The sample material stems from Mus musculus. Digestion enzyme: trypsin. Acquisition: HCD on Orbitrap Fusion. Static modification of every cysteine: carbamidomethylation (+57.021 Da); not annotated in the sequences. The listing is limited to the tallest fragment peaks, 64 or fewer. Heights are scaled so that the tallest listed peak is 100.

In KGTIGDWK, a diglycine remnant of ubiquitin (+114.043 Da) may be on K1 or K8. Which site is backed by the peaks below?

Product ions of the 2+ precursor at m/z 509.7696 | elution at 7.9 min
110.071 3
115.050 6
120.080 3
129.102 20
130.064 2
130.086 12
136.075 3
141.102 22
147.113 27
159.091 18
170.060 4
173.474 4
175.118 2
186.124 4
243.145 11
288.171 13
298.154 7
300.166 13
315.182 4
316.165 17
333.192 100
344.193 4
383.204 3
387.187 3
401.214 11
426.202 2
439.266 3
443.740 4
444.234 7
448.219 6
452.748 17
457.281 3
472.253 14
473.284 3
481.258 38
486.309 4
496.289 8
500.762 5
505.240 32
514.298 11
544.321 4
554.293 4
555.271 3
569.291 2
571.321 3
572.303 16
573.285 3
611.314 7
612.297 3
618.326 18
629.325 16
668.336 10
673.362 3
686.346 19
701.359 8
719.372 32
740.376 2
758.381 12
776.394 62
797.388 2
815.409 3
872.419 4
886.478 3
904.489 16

There is a fit between y_2 at 333.192, y_6 at 719.372 and y_7 at 776.394 and K1, and none between y_2 at 333.192, y_6 at 719.372 and y_7 at 776.394 and K8. The peptide is K[GG]GTIGDWK; the site is K1.

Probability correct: 0.99
What each peak is: 129.102: y_1-18 | 130.086: y_1-17 | 147.113: y_1 | 159.091: imm. W | 300.166: b_2 | 315.182: y_2-18 | 316.165: y_2-17 | 333.192: y_2 | 383.204: b_3-18 | 387.187: int TIGD | 401.214: b_3 | 448.219: y_3 | 496.289: b_4-18 | 500.762: precursor-18^2 | 505.240: y_4 | 514.298: b_4 | 554.293: b_5-17 | 571.321: b_5 | 618.326: y_5 | 668.336: b_6-18 | 686.346: b_6 | 701.359: y_6-18 | 719.372: y_6 | 758.381: y_7-18 | 776.394: y_7 | 872.419: b_7